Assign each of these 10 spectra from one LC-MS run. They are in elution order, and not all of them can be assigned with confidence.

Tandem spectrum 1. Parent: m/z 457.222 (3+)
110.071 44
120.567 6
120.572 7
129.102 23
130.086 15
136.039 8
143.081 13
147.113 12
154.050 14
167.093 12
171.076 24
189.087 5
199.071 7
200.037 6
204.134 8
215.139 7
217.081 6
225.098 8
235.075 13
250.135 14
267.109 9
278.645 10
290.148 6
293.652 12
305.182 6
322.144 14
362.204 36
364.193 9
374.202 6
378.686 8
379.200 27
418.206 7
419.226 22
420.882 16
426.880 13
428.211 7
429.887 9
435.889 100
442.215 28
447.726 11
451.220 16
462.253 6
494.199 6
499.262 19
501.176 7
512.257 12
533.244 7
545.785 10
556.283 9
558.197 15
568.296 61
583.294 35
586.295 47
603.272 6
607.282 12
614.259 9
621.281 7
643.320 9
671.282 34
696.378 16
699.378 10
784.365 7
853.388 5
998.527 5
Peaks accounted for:
* 110.071 = Imm-H
* 129.102 = y1-18
* 130.086 = y1-17
* 147.113 = y1
* 171.076 = b2-64
* 235.075 = b2
* 250.135 = y5^2
* 293.652 = y6^2
* 305.182 = y3
* 362.204 = y4
* 379.200 = y10^3
* 428.211 = y11^3
* 435.889 = prec-64^3
* 451.220 = prec-18^3
* 494.199 = b4-64
* 499.262 = y5
* 533.244 = b9^2
* 558.197 = b4
* 568.296 = y10^2
* 586.295 = y6
* 603.272 = b11-18^2
* 607.282 = b5-64
* 671.282 = b5
* 699.378 = y7
* 784.365 = b6
* 853.388 = b7-18
* 998.527 = y9
Hits:
  SM[Oxidation]HE[Carbamidomethyl]LISHGGTK (prob. 0.55)
  SM[Oxidation]H[Carbamidomethyl]ELISHGGTK (prob. 0.20)
The site of the modification is ambiguous.

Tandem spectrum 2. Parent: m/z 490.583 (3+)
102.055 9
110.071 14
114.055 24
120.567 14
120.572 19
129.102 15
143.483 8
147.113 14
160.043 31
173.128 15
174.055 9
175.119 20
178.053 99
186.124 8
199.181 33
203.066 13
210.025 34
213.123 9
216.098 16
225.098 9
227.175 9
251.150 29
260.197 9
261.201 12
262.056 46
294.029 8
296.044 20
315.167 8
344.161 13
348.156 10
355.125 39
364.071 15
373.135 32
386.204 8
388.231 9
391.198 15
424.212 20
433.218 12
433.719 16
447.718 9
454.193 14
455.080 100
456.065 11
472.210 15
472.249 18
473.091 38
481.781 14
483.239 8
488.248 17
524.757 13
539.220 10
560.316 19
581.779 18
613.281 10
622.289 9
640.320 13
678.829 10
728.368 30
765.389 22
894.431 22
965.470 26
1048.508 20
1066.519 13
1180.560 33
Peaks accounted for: -
Hits: no confident match

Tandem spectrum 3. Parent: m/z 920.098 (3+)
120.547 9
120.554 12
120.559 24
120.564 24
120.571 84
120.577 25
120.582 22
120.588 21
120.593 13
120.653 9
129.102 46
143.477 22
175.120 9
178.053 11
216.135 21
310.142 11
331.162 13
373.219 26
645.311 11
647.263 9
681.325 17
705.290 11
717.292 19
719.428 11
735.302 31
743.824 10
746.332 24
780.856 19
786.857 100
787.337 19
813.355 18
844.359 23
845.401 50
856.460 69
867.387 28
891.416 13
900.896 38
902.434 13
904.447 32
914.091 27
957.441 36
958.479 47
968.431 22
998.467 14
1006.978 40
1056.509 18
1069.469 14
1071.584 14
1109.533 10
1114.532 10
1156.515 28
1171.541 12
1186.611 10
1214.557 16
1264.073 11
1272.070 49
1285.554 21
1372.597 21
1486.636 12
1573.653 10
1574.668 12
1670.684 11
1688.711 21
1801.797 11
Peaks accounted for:
* 129.102 = y1-18
* 216.135 = b2
* 310.142 = y2
* 331.162 = b3
* 647.263 = b6
* 681.325 = y5
* 735.302 = y13-17^2
* 743.824 = y13^2
* 746.332 = b7
* 787.337 = y14^2
* 844.359 = y15^2
* 845.401 = b8
* 867.387 = y7
* 900.896 = y16^2
* 914.091 = prec-18^3
* 957.441 = y17^2
* 958.479 = b9
* 968.431 = y8
* 998.467 = y18-17^2
* 1006.978 = y18^2
* 1056.509 = y19^2
* 1069.469 = y9
* 1071.584 = b10
* 1156.515 = y10
* 1214.557 = y22^2
* 1272.070 = y23^2
* 1285.554 = y11
* 1372.597 = y12
* 1486.636 = y13
* 1573.653 = y14
* 1574.668 = y14 13C
* 1670.684 = y15-17
Hits:
  SKDSNDVVILNSNSESTTGEENKM[Dioxidation]K (prob. 0.90)

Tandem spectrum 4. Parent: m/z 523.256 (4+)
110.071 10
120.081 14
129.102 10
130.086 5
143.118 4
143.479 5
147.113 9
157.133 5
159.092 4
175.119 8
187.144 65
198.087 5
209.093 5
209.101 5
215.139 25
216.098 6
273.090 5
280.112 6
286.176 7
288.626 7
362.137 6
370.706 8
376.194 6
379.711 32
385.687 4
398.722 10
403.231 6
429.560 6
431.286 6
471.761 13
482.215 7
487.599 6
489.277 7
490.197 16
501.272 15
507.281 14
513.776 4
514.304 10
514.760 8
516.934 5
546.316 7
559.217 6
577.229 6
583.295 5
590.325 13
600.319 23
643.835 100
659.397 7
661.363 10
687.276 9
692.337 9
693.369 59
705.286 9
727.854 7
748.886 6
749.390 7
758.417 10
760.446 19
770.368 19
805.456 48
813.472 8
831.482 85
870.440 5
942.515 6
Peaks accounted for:
* 110.071 = Imm-H
* 159.092 = Imm-W
* 175.119 = y1
* 198.087 = int. QS-18
* 209.101 = int. AH
* 216.098 = int. QS
* 273.090 = b2-18
* 362.137 = b3
* 403.231 = y6^2
* 429.560 = y10^3
* 471.761 = y7^2
* 482.215 = int. SWAH
* 490.197 = b4
* 507.281 = y8^2
* 559.217 = b5-18
* 577.229 = b5
* 600.319 = y9^2
* 643.835 = y10^2
* 687.276 = b6-18
* 693.369 = y11^2
* 705.286 = b6
* 748.886 = y12-17^2
* 749.390 = y12-17^2 13C
* 805.456 = y6
* 942.515 = y7
Hits:
  [Acetyl]-M[Oxidation]TAQSQVSWAHPEYIKR (prob. 0.85)

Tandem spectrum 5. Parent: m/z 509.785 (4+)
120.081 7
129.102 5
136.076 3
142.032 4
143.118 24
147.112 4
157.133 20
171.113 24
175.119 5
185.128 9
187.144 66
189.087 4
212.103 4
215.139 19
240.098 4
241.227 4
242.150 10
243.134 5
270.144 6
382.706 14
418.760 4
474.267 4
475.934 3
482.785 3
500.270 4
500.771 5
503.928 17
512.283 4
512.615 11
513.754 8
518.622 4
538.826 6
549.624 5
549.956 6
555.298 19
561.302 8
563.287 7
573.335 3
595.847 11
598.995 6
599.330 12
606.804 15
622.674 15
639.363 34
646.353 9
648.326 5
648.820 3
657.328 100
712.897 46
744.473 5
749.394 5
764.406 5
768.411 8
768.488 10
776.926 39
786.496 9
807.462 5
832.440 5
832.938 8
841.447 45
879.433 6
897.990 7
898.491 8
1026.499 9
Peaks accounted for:
* 120.081 = Imm-F
* 143.118 = a2
* 157.133 = int. AL-28
* 171.113 = b2
* 175.119 = y1
* 185.128 = int. AL
* 212.103 = int. PN
* 215.139 = int. LE-28
* 242.150 = b3
* 243.134 = int. LE
* 538.826 = y8^2
* 561.302 = y13^3
* 595.847 = y9^2
* 598.995 = y14^3
* 599.330 = y14^3 13C
* 622.674 = y15^3
* 639.363 = y10^2
* 646.353 = y16^3
* 712.897 = y11^2
* 768.411 = y12-17^2
* 776.926 = y12^2
* 807.462 = y6
* 832.440 = y13-18^2
* 832.938 = y13-17^2
* 841.447 = y13^2
* 897.990 = y14^2
* 898.491 = y14^2 13C
Hits:
  VAALEQFSNLRPNKH[Carbamidomethyl]VR (prob. 0.35)
  VAALEQFSNLRPNK[Carbamidomethyl]HVR (prob. 0.35)
The site of the modification is ambiguous.

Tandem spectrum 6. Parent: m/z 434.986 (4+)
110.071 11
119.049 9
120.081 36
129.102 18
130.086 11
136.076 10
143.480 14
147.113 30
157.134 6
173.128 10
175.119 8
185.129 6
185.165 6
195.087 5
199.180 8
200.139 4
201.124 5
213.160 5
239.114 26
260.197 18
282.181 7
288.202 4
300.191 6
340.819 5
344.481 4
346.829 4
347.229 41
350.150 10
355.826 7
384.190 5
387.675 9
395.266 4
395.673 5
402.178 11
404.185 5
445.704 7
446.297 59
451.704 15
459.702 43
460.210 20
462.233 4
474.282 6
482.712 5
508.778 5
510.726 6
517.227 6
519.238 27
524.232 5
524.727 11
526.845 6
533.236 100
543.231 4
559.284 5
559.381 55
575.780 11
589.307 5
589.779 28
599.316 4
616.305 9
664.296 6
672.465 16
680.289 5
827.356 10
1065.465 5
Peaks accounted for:
* 110.071 = Imm-H
* 120.081 = Imm-F
* 129.102 = y1-18
* 130.086 = y1-17
* 147.113 = y1
* 173.128 = int. SL-28
* 185.165 = int. IV-28
* 201.124 = int. SL
* 213.160 = int. IV
* 239.114 = b2
* 260.197 = y2
* 282.181 = int. IVS-18
* 300.191 = int. IVS
* 347.229 = y3
* 355.826 = b8^3
* 395.673 = b6^2
* 446.297 = y4
* 459.702 = b7^2
* 524.232 = b8-18^2
* 524.727 = b8-17^2
* 533.236 = b8^2
* 543.231 = int. H[Oxidation]NQF
* 559.381 = y5
* 589.779 = b9^2
* 672.465 = y6
* 1065.465 = b8
Hits:
  THFHH[Oxidation]NQFIIVSLK (prob. 0.35)
  THFH[Oxidation]HNQFIIVSLK (prob. 0.35)
The site of the modification is ambiguous.

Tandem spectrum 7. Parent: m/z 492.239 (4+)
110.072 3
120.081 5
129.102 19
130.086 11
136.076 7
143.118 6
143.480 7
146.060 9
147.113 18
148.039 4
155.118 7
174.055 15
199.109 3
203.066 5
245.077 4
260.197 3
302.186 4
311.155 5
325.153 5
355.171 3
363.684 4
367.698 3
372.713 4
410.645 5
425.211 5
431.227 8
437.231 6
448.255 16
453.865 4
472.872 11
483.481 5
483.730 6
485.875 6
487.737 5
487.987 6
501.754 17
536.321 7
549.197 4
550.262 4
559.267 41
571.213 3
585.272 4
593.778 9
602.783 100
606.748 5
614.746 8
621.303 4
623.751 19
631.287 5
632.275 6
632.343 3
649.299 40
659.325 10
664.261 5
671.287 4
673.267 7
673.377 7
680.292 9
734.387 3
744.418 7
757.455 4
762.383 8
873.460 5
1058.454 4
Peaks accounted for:
* 110.072 = Imm-H
* 120.081 = Imm-F
* 129.102 = y1-18
* 130.086 = y1-17
* 147.113 = y1
* 203.066 = int. SD
* 245.077 = int. DE
* 325.153 = b4^2
* 372.713 = y6^2
* 425.211 = b6^2
* 437.231 = y7^2
* 487.737 = prec-18^4
* 487.987 = prec-17^4
* 501.754 = y8^2
* 536.321 = y4
* 550.262 = y9-18^2
* 559.267 = y9^2
* 593.778 = y10-18^2
* 602.783 = y10^2
* 621.303 = a4
* 631.287 = b4-18
* 632.275 = b4-17
* 649.299 = b4
* 659.325 = y11^2
* 673.377 = y5
* 734.387 = a5
* 744.418 = y6
* 762.383 = b5
* 873.460 = y7
Hits:
  K[Carboxymethyl]FEWLSDEEAHFNKK (prob. 0.60)

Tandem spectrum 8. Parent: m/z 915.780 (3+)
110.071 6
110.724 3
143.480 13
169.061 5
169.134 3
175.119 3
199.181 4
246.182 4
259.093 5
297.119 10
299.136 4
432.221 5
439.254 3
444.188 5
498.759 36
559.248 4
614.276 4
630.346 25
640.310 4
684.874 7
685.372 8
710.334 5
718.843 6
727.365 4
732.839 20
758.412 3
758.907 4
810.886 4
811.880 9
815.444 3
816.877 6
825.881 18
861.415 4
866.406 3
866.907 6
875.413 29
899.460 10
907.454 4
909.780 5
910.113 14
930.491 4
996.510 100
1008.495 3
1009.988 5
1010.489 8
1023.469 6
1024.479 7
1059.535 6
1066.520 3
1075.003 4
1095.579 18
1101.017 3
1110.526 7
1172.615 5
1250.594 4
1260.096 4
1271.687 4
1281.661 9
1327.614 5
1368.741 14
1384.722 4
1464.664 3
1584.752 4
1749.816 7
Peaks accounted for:
* 110.071 = Imm-H
* 175.119 = y1
* 259.093 = b2
* 432.221 = y3
* 498.759 = y9^2
* 614.276 = b5
* 710.334 = b6-17
* 727.365 = b6
* 732.839 = b13^2
* 816.877 = b14-18^2
* 825.881 = b14^2
* 866.406 = b15-18^2
* 866.907 = b15-17^2
* 875.413 = b15^2
* 899.460 = y8
* 909.780 = prec-18^3
* 910.113 = prec-17^3
* 996.510 = y9
* 1009.988 = y18^2
* 1010.489 = y18^2 13C
* 1066.520 = y19^2
* 1095.579 = y10
* 1281.661 = y11
* 1327.614 = b12
* 1464.664 = b13
* 1749.816 = b15
Hits:
  EEIQNIGKNDN[Deamidated]AHWVPPVVGDQER (prob. 0.45)
  EEIQNIGKN[Deamidated]DNAHWVPPVVGDQER (prob. 0.40)
The site of the modification is ambiguous.

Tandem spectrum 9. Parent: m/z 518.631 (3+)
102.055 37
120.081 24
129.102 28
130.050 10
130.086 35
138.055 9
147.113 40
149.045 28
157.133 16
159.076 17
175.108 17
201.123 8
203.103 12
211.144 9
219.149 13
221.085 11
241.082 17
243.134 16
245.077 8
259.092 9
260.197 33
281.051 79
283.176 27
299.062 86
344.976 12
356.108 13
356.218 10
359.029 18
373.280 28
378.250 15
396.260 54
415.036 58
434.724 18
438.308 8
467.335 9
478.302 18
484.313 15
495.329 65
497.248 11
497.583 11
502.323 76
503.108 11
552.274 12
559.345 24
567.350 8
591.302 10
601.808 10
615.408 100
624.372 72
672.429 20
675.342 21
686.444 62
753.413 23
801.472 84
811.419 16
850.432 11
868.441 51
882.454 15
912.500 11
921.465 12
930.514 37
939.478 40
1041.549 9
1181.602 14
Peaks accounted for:
* 102.055 = Imm-E
* 129.102 = y1-18
* 130.086 = y1-17
* 147.113 = y1
* 211.144 = int. PL
* 241.082 = int. EE-18
* 243.134 = int. LE
* 245.077 = int. ED
* 259.092 = int. EE
* 260.197 = y2
* 283.176 = b2
* 356.218 = int. LEI
* 373.280 = y3
* 378.250 = b3-18
* 396.260 = b3
* 434.724 = b7^2
* 467.335 = a4
* 478.302 = b4-17
* 484.313 = y4-18
* 495.329 = b4
* 502.323 = y4
* 591.302 = b10^2
* 615.408 = y5
* 624.372 = b5
* 686.444 = y6
* 753.413 = b6
* 801.472 = y7
* 850.432 = b7-18
* 868.441 = b7
* 912.500 = y8-18
* 921.465 = b8-18
* 930.514 = y8
* 939.478 = b8
* 1041.549 = y9-18
* 1181.602 = b10
Hits:
  [Carbamidomethyl]-KPLVEEDALEILK (prob. 0.45)
  K[Carbamidomethyl]PLVEEDALEILK (prob. 0.25)
The site of the modification is ambiguous.

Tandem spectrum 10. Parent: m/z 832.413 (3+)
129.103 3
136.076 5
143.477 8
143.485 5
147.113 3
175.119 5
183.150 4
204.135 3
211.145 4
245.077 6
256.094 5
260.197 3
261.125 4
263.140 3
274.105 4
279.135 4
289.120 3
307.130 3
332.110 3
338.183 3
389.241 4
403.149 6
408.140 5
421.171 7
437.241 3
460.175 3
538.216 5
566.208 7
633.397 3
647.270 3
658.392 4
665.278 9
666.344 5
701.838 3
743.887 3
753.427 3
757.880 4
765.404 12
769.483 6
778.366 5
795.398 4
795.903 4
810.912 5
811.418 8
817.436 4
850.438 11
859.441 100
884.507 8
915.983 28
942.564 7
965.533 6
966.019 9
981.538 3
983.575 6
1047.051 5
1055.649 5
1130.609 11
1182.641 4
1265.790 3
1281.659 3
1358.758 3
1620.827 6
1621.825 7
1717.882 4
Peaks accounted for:
* 129.103 = y1-18
* 136.076 = Imm-Y
* 147.113 = y1
* 183.150 = int. LP-28
* 204.135 = y2
* 211.145 = int. LP
* 245.077 = int. DE
* 256.094 = b3-18
* 263.140 = int. YV
* 274.105 = b3
* 332.110 = int. SDE
* 403.149 = b4
* 408.140 = int. DEY
* 437.241 = int. PPLE
* 538.216 = a5
* 566.208 = b5
* 647.270 = b6-18
* 665.278 = b6
* 753.427 = y6
* 778.366 = b7
* 810.912 = y14^2
* 811.418 = y14^2 13C
* 850.438 = y7-18
* 859.441 = y15^2
* 915.983 = y16^2
* 981.538 = y8
* 1047.051 = y18^2
* 1281.659 = y11
* 1620.827 = y14
* 1621.825 = y14 13C
* 1717.882 = y15
Hits:
  ASDEYVLPPLEANDLDEH[Carbamidomethyl]LIGK (prob. 0.50)
  ASDEYVLPPLEANDLDE[Carbamidomethyl]HLIGK (prob. 0.20)
The site of the modification is ambiguous.

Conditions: The specimen is from Caenorhabditis elegans. The sample: treatment: BS3 cross-linking; dose: 0.5 mM BS3; extract: in-gel trypsin digest of cross-linked bands. Proteins were subjected to digestion with trypsin. What were the spectra measured on? Orbitrap Ascend.